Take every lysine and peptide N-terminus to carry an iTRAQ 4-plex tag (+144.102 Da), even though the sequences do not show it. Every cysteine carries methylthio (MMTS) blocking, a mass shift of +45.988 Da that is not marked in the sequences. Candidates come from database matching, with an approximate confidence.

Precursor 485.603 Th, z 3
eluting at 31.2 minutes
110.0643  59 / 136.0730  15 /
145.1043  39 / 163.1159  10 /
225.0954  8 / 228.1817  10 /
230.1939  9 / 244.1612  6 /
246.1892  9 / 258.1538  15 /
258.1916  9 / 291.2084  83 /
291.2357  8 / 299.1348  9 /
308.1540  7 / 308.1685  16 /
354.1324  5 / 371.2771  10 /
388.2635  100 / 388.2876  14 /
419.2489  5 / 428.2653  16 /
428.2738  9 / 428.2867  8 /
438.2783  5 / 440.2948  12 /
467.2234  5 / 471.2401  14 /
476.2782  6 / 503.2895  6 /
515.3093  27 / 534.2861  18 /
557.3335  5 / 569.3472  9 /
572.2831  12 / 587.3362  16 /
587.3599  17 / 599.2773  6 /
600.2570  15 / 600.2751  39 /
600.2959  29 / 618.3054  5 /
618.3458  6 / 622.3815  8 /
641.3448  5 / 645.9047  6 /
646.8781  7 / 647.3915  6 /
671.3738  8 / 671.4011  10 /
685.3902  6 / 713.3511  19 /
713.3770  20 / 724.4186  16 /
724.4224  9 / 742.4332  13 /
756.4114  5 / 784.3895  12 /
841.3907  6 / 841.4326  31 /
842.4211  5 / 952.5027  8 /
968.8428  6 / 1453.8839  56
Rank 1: YYELAGVSHK 99%
Modifications: only the fixed ones
Molecular formula: C62[13C]6H103N15[15N]2O18
Calculated monoisotopic mass: 1453.7809 Da
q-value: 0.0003
Neutral mass: 1453.787 Da
Residues the ladder does not order: H9-K10
Identified fragments:
600.2751 b3
841.4326 b6
515.3093 y3
713.3511 b4
428.2653 y7²⁺
308.1685 b1
136.0730 imm Y
258.1538 y3²⁺
471.2401 b2
742.4332 y6
572.2831 a3
784.3895 b5
671.4011 y5
724.4224 y6-H2O
428.2738 y2
419.2489 y7-H2O²⁺

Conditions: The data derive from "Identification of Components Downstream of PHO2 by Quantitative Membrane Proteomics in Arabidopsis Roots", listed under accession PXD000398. Sample organism: Arabidopsis thaliana. The study searched for proteins downstream of the ubiquitin-conjugating enzyme PHO2 in Arabidopsis roots. It used iTRAQ-labelled quantitative membrane proteomics, comparing wild type and the pho2 mutant under two phosphate growth conditions, with SCX-fractionated replicate sets. Conditions of this sample: material: root; fraction: SCX fraction 48. Protease for the digest: trypsin. Source instrument: TripleTOF 5600.